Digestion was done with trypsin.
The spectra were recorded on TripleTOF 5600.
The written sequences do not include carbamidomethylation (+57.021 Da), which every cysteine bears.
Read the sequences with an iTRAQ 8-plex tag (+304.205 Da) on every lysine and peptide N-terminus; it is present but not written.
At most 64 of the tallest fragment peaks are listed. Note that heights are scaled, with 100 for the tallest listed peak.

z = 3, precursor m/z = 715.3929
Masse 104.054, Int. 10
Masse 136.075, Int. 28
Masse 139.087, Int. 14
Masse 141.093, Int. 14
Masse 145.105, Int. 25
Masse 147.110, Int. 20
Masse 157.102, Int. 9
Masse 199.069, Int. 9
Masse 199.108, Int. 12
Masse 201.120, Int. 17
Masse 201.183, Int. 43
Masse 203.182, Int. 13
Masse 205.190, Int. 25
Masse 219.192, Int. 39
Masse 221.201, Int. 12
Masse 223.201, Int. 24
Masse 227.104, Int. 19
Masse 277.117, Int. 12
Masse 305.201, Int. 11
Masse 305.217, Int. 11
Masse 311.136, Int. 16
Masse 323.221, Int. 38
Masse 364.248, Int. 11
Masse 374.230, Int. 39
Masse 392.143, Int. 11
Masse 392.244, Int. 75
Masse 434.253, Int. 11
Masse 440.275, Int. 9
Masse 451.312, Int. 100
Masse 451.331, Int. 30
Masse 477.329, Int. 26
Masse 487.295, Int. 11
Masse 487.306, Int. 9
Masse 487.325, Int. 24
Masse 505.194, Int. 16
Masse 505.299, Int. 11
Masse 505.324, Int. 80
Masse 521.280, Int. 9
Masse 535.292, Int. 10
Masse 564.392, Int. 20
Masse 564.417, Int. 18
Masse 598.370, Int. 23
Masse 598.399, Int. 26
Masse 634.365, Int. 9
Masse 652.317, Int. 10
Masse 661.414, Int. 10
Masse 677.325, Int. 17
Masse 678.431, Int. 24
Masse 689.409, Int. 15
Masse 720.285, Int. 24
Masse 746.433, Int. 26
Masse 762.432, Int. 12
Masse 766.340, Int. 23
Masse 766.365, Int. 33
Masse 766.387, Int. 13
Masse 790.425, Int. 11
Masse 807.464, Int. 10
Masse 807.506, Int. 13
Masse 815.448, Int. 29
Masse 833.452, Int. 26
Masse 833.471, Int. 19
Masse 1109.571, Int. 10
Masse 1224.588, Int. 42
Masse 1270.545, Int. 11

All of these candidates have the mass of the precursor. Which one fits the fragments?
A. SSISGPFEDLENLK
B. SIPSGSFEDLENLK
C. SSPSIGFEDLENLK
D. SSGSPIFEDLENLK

B

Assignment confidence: very strong, 99%
Ions assigned: 451.312: y1 | 564.392: y2 | 678.431: y3 | 392.244: b1 | 505.324: b2 | 689.409: b4 | 746.433: b5 | 833.471: b6 | 1109.571: b8 | 1224.588: b9 | 661.414: y3-NH3 | 487.325: b2-H2O | 815.448: b6-H2O | 364.248: a1 | 477.329: a2 | 392.143: FED internal